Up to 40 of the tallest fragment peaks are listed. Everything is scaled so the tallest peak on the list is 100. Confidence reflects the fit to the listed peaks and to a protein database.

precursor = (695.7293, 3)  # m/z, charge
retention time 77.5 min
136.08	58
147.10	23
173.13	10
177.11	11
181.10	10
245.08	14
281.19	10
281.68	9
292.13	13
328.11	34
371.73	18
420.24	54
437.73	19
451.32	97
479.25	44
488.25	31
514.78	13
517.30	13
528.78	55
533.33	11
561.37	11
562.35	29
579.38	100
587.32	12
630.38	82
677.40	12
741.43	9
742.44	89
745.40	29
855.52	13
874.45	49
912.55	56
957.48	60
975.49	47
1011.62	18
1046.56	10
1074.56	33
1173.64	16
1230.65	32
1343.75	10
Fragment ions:
136.08 imm. Y
245.08 internal-N(+0.98)E
281.68 y2-NH3++
292.13 internal-YQ
371.73 y3++
420.24 b1
451.32 y1
517.30 b2
561.37 y2-H2O
562.35 y2-NH3
579.38 y2
630.38 b3
742.44 y3
745.40 b4
855.52 y4
874.45 b5
912.55 y5
957.48 b6-H2O
975.49 b6
1011.62 y6
1046.56 a7
1074.56 b7
1173.64 b8
1230.65 b9
1343.75 b10
Interpretation: (+304.21)-DPLN(+0.98)ETVVGLYQK(+304.21) - 99%
Mods: a TMTpro tag on the N-terminus, deamidation on N4 and a TMTpro tag on K13; Monoisotopic mass: 2084.1651 Da; Residues whose order the peaks leave open: none

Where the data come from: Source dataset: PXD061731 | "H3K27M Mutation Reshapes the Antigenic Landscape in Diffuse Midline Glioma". Species of origin: Homo sapiens. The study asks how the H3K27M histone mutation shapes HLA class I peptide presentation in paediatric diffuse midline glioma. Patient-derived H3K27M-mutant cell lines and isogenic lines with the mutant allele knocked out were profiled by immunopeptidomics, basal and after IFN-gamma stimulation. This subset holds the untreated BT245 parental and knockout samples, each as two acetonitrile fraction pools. Recorded for this sample: strain: BT245; material: cells; genotype: H3K27M mutant (parental); health: diffuse midline glioma, H3K27-altered; treatment: untreated; medium: tumour stem medium; extract: HLA class I immunoprecipitation (W6/32). Proteolysis: trypsin. Which instrument and fragmentation? Orbitrap Exploris 480 and HCD.